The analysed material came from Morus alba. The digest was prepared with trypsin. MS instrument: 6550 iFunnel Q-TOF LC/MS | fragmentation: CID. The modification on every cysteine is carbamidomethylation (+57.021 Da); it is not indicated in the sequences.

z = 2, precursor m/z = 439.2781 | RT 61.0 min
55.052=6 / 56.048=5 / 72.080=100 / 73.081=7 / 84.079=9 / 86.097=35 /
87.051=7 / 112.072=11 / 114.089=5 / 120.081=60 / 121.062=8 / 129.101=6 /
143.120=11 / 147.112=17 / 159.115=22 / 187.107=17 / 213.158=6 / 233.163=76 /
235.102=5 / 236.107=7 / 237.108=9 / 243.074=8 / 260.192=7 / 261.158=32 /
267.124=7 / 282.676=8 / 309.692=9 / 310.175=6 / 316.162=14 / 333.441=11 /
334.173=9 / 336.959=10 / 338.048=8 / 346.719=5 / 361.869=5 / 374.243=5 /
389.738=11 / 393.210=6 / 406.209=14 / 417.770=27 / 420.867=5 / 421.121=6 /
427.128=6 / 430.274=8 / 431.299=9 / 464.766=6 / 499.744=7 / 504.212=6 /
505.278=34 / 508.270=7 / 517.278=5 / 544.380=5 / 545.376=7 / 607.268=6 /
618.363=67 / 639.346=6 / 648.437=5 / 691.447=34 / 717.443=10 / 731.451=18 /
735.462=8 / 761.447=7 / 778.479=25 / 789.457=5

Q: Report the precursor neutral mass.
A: That works out to 876.542 Da: (m/z − 1.00728) × 2.

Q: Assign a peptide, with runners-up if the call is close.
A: VSFLK[+43.0058]LK, strong, 90%

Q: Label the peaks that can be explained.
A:
m/z 147.11: y1
m/z 260.19: y2
m/z 431.30: y3
m/z 544.38: y4
m/z 691.45: y5
m/z 778.48: y6
m/z 389.74: y6^2
m/z 187.11: b2
m/z 334.17: b3
m/z 618.36: b5
m/z 731.45: b6
m/z 129.10: y1-H2O
m/z 761.45: y6-NH3
m/z 316.16: b3-H2O
m/z 159.12: a2
m/z 430.27: precursor-H2O^2
m/z 233.16: internal FL-CO
m/z 261.16: internal FL
m/z 72.08: imm. V
m/z 84.08: imm. K-NH3
m/z 86.10: imm. L/I
m/z 120.08: imm. F

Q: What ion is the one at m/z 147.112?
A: m/z 147.112 is due to y1, that is, the last residue (K), charge 1+.

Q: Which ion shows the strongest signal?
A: m/z 72.080 is imm. V: the immonium ion of valine.